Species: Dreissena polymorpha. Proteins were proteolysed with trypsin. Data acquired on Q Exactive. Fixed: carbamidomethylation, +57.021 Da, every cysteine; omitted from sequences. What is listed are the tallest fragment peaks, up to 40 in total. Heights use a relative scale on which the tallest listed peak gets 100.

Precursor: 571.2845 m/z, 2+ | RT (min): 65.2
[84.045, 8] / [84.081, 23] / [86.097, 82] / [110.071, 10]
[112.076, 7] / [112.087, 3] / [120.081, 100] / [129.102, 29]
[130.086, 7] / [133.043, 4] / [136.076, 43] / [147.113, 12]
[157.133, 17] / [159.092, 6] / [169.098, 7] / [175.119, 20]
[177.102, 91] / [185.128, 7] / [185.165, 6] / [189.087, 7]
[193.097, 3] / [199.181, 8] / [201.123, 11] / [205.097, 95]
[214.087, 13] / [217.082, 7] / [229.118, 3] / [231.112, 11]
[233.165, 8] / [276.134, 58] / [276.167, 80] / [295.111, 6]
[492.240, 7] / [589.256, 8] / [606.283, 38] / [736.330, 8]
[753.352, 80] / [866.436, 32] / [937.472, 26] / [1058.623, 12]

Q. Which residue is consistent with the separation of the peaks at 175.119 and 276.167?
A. The interval measures 101.048 and matches threonine (T), residue mass 101.048.

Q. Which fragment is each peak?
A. 86.097: imm. L/I | 112.087: imm. R-NH3 | 120.081: imm. F | 157.133: int AL-CO | 175.119: y1 | 177.102: a2 | 185.128: int AL | 189.087: int TD-CO | 205.097: b2 | 217.082: int TD | 276.134: b3 | 276.167: y2 | 492.240: y4 | 589.256: y5-NH3 | 606.283: y5 | 736.330: y6-NH3 | 753.352: y6 | 866.436: y7 | 937.472: y8

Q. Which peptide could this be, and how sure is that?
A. GFALFNTDTR
Confidence: 99%

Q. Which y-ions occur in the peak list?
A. y1, y2, y4, y5, y6, y7 and y8.

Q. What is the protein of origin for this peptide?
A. dynamin GTPase (DPMN_149681, A0A9D4J4X5), residues 527 to 536.